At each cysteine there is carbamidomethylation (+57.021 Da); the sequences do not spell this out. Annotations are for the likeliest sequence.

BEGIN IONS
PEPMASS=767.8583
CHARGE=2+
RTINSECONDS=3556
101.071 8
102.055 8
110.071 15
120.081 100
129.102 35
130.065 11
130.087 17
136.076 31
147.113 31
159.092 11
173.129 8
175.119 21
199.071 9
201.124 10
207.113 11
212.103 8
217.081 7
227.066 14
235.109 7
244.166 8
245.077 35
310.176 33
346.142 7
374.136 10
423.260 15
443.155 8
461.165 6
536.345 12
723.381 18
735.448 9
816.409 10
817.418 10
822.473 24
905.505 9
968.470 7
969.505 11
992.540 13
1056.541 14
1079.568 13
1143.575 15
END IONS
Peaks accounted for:
imm(F)	120.081
b2	245.077
y1-H2O	129.102
y2	310.176
y1	147.113
imm(Y)	136.076
y7	822.473
y1-NH3	130.087
y3	423.260
y10	1143.575
b2-H2O	227.066
y9	1056.541
y10-CH4SO	1079.568
y9-CH4SO	992.540
y4	536.345
int(FS-CO)	207.113
y8	969.505
b3-H2O	374.136
y8-CH4SO	905.505
y6	735.448
a1	102.055
imm(Q)	101.071
int(FS)	235.109
a2	217.081
b4-H2O	461.165
Match: EDFSSM[Oxidation]SAQLLYK - 0.99
Molecular formula: C67H103N15O24S; Explained intensity: 75%; Protein match: Rabankyrin-5 (ANKFY1, Q9P2R3); Protein positions: 200-212; Taxon: Homo sapiens; Observed mass: 1533.702 Da

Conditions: The sample under study is from Homo sapiens. Digestion was done with trypsin. Instrument: Q Exactive Plus, HCD.